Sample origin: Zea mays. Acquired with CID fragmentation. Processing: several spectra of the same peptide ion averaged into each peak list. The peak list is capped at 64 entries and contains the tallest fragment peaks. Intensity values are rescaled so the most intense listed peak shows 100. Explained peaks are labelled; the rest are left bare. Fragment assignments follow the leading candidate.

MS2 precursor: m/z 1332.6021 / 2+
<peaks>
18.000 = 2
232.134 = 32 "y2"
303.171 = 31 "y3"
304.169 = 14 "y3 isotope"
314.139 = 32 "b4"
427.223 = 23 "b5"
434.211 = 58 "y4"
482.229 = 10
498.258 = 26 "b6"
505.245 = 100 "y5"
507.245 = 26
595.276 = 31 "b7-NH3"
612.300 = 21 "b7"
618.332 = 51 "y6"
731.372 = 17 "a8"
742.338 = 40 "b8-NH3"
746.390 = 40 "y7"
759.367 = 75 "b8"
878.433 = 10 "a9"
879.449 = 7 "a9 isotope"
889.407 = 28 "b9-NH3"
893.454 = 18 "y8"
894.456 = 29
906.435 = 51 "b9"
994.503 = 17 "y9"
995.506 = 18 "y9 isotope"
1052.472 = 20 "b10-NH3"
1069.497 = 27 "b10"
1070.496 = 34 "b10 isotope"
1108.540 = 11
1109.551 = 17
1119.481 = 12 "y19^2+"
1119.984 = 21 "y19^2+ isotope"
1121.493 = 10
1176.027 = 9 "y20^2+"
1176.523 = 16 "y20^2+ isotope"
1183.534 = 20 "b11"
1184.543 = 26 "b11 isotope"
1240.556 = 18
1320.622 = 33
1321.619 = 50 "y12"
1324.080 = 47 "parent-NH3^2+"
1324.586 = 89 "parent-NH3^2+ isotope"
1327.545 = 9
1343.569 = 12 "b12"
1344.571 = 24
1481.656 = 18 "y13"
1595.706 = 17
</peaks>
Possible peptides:
- NAGAIANFFYNC[Carbamidomethyl]PDN[Deamidated]TFQIAMAGR (near certain, 98%)
Theoretical neutral mass: 2663.1897 Da
Matched intensity: 85%
Order taken from the database: N1-A4, P13-N15, G23-R24